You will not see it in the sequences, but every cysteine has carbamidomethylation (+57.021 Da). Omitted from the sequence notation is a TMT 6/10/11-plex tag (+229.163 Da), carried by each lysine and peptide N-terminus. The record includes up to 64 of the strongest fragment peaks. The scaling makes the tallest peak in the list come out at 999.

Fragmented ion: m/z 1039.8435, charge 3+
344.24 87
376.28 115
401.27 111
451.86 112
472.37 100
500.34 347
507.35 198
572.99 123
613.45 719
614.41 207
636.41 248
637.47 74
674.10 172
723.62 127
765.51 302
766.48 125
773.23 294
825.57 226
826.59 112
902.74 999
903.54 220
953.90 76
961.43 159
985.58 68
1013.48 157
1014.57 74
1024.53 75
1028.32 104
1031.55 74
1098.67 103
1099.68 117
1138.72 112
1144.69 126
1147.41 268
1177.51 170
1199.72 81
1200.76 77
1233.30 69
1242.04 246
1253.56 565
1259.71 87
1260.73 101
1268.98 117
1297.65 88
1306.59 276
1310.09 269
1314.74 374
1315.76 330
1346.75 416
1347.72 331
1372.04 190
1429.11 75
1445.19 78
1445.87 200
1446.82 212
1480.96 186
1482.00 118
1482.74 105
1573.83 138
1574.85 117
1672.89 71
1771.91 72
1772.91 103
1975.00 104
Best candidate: NGVLPDCLTDGSDVVSDLEHEEMK 0.99
Modifications: only the fixed ones
Error: +1.2 ppm
Bond coverage: 20 of 23
Protein: Cilia- and flagella-associated protein 36 (CFAP36, Q96G28)
Organism: Homo sapiens
Residues the ladder does not order: P5-D6, G11-D13
Ion assignments:
344.24 87 b1+
376.28 115 y1+
401.27 111 b2+
451.86 112 y5++
472.37 100 a3+
500.34 347 b3+
507.35 198 y2+
572.99 123 y7++
613.45 719 b4+
614.41 207 b4+ 13C
636.41 248 y3+
637.47 74 y3+ 13C
674.10 172 y9++ or y16+++
723.62 127 y10++
765.51 302 y4+
766.48 125 y4+ 13C
773.23 294 y11++
825.57 226 b6+
826.59 112 b6+ 13C
902.74 999 y14++
903.54 220 unknown
953.90 76 unknown
961.43 159 unknown
985.58 68 b7+
1013.48 157 unknown
1014.57 74 unknown
1024.53 75 unknown
1028.32 104 unknown
1031.55 74 y6+
1098.67 103 b8+
1099.68 117 b19-H2O++
1138.72 112 unknown
1144.69 126 y7+
1147.41 268 y18++
1177.51 170 b20++
1199.72 81 b9+
1200.76 77 b9+ 13C
1233.30 69 unknown
1242.04 246 b21++
1253.56 565 y20++
1259.71 87 y8+
1260.73 101 unknown
1268.98 117 unknown
1297.65 88 unknown
1306.59 276 b22++
1310.09 269 y21++
1314.74 374 b10+
1315.76 330 b10+ 13C
1346.75 416 y9+
1347.72 331 y9+ 13C
1372.04 190 b23++
1429.11 75 unknown
1445.19 78 unknown
1445.87 200 y10+
1446.82 212 y10+ 13C
1480.96 186 unknown
1482.00 118 unknown
1482.74 105 unknown
1573.83 138 b13+
1574.85 117 b13+ 13C
1672.89 71 b14+
1771.91 72 b15+
1772.91 103 unknown
1975.00 104 unknown

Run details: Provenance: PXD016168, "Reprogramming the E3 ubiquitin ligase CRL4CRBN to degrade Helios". Species of origin: Homo sapiens. Recorded for this sample: run type: fraction series; strain: Jurkat; material: cells; health: T-cell acute lymphoblastic leukemia cell line; time: 4 hours; tmt channels: vehicle (DMSO) x3, ALV1 1 µM, ALV2 1 µM; fraction: 12. Enzyme used for proteolysis: trypsin. How were the spectra acquired? On Orbitrap Fusion Lumos, using CID. Low-resolution MS/MS; allow 0.5 m/z on fragment masses.